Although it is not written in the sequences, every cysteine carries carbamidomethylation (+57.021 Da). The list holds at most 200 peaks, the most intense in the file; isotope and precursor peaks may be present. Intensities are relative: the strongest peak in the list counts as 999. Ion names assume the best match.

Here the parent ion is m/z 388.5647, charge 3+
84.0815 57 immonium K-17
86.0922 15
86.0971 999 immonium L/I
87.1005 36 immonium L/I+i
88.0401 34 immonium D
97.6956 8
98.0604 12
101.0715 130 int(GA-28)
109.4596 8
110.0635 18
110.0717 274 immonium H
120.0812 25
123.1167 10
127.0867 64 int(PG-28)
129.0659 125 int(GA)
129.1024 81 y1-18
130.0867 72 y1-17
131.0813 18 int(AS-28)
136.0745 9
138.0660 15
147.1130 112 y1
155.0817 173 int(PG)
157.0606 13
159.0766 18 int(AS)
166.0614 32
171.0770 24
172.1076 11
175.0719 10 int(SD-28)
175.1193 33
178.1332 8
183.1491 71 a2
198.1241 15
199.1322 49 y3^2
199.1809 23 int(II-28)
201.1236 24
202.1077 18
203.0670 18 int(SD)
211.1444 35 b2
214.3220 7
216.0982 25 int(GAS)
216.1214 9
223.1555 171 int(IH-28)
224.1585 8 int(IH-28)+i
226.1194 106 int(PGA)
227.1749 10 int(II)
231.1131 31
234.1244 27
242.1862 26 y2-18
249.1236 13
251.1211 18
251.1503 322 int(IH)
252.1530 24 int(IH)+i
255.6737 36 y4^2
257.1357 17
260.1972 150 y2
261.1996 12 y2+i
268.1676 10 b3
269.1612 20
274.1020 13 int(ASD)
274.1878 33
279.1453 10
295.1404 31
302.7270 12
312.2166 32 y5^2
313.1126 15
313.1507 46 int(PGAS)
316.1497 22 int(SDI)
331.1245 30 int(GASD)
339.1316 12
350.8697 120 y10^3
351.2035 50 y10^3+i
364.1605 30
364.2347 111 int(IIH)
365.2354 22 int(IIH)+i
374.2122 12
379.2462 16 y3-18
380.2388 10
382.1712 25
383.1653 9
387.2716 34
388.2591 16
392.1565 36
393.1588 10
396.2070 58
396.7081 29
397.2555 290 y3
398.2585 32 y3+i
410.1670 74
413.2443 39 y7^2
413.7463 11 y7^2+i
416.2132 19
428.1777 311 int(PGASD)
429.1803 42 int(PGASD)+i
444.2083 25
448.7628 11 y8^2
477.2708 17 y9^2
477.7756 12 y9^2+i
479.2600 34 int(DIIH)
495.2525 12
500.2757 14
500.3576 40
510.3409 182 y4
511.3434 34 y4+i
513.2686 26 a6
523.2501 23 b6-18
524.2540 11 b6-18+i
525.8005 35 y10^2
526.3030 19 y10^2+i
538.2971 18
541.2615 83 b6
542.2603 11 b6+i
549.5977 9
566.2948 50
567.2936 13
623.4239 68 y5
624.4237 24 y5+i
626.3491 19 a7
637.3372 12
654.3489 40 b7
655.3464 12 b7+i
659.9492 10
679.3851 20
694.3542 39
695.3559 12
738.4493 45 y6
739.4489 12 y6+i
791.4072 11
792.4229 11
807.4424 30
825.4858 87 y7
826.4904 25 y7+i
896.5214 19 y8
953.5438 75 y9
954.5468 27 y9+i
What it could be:
#1 LPGASDIIHIK [99%]
Calculated mass: 1162.6710 Da | Precursor error: +1.1 ppm | Explained intensity: 81% | Backbone bonds with an ion: 10 of 10 | From protein: Small ribosomal subunit protein eS4 (rps-4, Q9N3X2) | Location: 200-210

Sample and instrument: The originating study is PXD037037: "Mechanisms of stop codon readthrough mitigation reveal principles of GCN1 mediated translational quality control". Organisms in this study: Caenorhabditis elegans and Homo sapiens. Digestion enzyme: trypsin. For these measurements the instrument was Q Exactive HF and fragmentation was done by HCD.